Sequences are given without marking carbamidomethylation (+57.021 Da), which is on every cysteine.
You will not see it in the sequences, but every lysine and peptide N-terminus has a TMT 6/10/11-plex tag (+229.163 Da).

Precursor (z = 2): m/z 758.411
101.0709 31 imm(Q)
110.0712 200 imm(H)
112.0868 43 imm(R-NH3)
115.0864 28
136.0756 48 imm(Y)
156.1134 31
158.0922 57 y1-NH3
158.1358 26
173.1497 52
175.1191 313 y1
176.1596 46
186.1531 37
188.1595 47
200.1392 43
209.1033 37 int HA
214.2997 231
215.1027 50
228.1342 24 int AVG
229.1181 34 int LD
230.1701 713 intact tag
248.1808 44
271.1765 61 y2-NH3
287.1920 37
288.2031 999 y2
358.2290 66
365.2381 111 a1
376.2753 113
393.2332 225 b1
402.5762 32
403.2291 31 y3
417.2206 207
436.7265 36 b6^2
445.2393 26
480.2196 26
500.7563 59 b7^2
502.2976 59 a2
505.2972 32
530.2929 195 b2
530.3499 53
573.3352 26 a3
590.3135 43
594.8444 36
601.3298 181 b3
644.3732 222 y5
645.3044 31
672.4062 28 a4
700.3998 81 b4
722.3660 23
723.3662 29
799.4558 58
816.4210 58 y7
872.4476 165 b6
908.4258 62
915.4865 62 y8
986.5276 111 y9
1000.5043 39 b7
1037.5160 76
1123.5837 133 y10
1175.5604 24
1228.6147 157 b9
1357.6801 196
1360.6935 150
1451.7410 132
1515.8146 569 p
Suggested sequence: YHAVGDQLDLR
Conf.: confident
Calculated monoisotopic mass: 1514.8044 Da | Backbone bonds with an ion: 9 of 10 | Organism: Homo sapiens | Precursor neutral mass: 1514.807 Da

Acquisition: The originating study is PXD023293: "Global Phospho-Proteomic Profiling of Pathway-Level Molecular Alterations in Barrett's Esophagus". The sample was taken from Homo sapiens. Conditions of this sample: material: esophageal biopsy; multiplexed: Barrett's esophagus, paired adjacent normal and non-Barrett's control biopsies. Protein digestion was performed with trypsin. Spectrometer: Q Exactive HF-X. Note that fragments of known charge are reported as if singly charged.